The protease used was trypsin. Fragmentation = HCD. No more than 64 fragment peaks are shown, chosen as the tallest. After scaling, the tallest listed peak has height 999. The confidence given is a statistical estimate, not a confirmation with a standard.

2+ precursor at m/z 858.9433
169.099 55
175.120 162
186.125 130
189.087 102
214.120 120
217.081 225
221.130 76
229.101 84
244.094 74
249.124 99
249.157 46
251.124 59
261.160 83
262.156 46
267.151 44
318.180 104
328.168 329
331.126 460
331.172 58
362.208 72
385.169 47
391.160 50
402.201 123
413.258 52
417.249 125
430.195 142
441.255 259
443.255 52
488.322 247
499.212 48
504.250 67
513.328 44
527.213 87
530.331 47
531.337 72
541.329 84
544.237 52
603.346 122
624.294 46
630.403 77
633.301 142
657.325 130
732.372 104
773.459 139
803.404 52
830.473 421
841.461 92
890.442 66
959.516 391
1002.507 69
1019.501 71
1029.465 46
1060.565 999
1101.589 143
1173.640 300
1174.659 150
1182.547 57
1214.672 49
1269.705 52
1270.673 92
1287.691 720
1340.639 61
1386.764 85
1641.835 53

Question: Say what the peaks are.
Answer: 175.120 is y1, 186.125 is internal NV-28, 189.087 is a2, 214.120 is internal NV, 217.081 is b2, 244.094 is internal EN, 331.126 is b3, 402.201 is a4, 430.195 is b4, 488.322 is y4, 527.213 is b5-17, 544.237 is b5, 603.346 is y5, 657.325 is b6, 773.459 is y7, 830.473 is y8, 959.516 is y9, 1060.565 is y10, 1173.640 is y11, 1270.673 is y12-17, 1287.691 is y12, 1386.764 is y13

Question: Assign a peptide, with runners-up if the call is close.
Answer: SENVNLTEGGIDSLIR - 99%

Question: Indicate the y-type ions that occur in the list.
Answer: y1, y4, y5, y7, y8, y9, y10, y11, y12 and y13.

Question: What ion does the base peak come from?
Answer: That's y10 at m/z 1060.565, in other words the last 10 residues (TEGGIDSLIR), charge 1+.

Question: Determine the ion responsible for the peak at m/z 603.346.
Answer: At m/z 603.346: y5, corresponding to the last 5 residues (DSLIR), charge 1+.